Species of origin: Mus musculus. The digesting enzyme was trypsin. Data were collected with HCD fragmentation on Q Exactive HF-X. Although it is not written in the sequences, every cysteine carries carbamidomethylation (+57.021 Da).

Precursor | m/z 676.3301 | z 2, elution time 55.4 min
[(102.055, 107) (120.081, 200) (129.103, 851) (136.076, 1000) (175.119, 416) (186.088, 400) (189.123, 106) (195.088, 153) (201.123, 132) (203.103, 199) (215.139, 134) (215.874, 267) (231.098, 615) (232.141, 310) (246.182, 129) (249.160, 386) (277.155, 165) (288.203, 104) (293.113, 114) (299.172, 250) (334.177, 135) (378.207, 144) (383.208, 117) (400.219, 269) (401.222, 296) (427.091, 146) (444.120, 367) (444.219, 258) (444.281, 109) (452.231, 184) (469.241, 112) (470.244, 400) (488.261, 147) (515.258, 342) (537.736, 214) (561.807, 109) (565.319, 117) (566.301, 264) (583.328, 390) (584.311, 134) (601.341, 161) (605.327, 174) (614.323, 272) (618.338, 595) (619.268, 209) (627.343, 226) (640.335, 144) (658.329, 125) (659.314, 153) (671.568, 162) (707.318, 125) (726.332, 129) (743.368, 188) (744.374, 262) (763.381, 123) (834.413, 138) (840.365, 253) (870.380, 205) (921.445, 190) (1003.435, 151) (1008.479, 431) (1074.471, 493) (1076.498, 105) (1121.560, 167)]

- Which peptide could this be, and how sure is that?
  TEISSAQMDTIR [confident]

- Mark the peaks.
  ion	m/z
y1	175.12
y2	288.20
y6	763.38
y7	834.41
y8	921.45
y9	1008.48
y10	1121.56
b2	231.10
a2	203.10
Imm-E	102.06